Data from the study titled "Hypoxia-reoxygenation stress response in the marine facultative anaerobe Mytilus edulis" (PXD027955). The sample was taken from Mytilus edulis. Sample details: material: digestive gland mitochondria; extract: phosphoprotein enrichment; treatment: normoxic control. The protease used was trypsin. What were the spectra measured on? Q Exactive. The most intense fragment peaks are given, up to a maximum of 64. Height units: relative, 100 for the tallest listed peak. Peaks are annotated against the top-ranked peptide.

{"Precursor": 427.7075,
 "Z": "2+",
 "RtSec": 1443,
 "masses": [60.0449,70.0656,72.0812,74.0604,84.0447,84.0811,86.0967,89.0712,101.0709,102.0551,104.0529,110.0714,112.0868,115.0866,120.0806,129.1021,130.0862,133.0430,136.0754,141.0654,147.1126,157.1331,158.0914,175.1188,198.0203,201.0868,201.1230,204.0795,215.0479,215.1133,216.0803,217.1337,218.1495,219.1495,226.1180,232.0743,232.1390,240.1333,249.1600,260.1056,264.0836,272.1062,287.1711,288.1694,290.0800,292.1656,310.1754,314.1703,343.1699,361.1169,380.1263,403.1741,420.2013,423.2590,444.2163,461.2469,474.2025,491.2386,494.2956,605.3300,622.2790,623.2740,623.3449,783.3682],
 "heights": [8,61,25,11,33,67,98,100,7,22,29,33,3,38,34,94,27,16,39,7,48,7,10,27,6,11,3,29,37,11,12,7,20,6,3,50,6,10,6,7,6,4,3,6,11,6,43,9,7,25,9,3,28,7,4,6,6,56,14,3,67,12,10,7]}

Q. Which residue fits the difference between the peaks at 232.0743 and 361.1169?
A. The gap equals 129.0426 and corresponds to glutamate (E), which has a residue mass of 129.0426.

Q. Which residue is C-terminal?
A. Lysine, K.

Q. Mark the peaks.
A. {"y1": 147.1126, "y2": 310.1754, "y3": 423.2590, "y4": 494.2956, "y6": 783.3682, "b2": 232.0743, "b3": 361.1169, "y1-18": 129.1021, "y1-17": 130.0862, "y2-18": 292.1656, "y5-18": 605.3300, "a2": 204.0795, "int EAI": 314.1703, "int C[+57.0215]EAI": 474.2025, "imm E-18": 84.0447, "imm K-17": 84.0811, "imm L/I": 86.0967, "imm E": 102.0551, "imm C(cam)": 133.0430, "imm Y": 136.0754}

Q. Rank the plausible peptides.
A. AC[+57.0215]EAIYK
Probability correct: 99%

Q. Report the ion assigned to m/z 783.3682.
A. Ion: y6. m/z: 783.3682. Corresponds to the last 6 residues (CEAIYK), charge 1+.

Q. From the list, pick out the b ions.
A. b2 and b3.